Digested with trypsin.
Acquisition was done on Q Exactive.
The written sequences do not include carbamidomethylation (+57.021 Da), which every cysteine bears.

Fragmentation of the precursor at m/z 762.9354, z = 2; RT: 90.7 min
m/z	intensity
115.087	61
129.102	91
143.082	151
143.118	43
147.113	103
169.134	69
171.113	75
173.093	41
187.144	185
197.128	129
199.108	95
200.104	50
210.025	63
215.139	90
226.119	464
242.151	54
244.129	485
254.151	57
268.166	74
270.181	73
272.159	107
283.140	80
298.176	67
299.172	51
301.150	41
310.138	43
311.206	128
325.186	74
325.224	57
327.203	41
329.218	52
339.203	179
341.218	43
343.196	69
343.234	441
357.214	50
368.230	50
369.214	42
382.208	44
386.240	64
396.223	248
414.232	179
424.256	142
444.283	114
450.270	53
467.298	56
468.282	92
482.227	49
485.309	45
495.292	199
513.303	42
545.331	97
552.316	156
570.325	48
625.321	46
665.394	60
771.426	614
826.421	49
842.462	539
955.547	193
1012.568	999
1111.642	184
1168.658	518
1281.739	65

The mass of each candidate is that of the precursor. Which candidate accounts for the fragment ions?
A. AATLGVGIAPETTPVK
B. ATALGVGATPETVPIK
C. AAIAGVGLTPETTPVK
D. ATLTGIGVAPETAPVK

A.

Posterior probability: 0.99
Labelled peaks: y1 = 147.113, y3 = 343.234, y4 = 444.283, y5 = 545.331, y7 = 771.426, y8 = 842.462, y9 = 955.547, y10 = 1012.568, y11 = 1111.642, y12 = 1168.658, y13 = 1281.739, b2 = 143.082, b3 = 244.129, b4 = 357.214, b5 = 414.232, b6 = 513.303, b7 = 570.325, y1-18 = 129.102, y3-18 = 325.224, b3-18 = 226.119, b4-18 = 339.203, b5-18 = 396.223, b6-18 = 495.292, b7-18 = 552.316, b8-18 = 665.394, a2 = 115.087, a4 = 329.218, a5 = 386.240, a6 = 485.309, internal LG-28 = 143.118, internal PV-28 = 169.134, internal LG = 171.113, internal AT = 173.093, internal TL-28 = 187.144, internal PV = 197.128, internal TP = 199.108, internal TL = 215.139, internal GIA = 242.151, internal TLG-18 = 254.151, internal LGV = 270.181, internal TLG = 272.159, internal TPV = 298.176, internal LGVG = 327.203, internal VGIA = 341.218, internal ATLG = 343.196, internal PETTPV = 625.321